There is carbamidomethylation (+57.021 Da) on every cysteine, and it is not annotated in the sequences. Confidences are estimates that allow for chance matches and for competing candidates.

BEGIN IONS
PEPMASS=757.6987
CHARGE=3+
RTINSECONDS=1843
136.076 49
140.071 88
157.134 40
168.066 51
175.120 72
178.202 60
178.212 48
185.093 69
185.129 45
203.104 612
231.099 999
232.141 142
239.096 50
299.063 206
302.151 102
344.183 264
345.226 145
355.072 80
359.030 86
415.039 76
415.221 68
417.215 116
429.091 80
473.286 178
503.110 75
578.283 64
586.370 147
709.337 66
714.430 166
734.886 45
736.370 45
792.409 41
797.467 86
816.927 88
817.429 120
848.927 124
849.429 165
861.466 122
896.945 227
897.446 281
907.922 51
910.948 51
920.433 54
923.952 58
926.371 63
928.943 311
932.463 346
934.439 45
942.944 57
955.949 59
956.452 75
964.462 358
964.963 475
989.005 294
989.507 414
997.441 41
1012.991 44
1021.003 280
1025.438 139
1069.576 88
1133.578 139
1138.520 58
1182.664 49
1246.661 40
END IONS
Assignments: no ion series assigned
Rank 1: not identified
Observed mass: 2270.074 Da

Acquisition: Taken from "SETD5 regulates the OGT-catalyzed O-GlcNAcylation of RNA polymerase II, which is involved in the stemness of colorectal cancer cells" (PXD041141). Source organism: Homo sapiens. Anti-FLAG immunoprecipitation of SETD5, SDS-PAGE band excision, in-gel tryptic digestion; nanoLC C18 on an Orbitrap Fusion Lumos with HCD and oxonium-ion-triggered EThcD, data-dependent acquisition. Sample conditions: material: cells; genotype: overexpression of Flag-tagged SETD5 and OGT; treatment: Thiamet-G (OGA inhibitor); extract: anti-FLAG immunoprecipitation, SETD5 gel band in-gel tryptic digest. The enzyme used for digestion was trypsin. Setup: Orbitrap Fusion Lumos, HCD.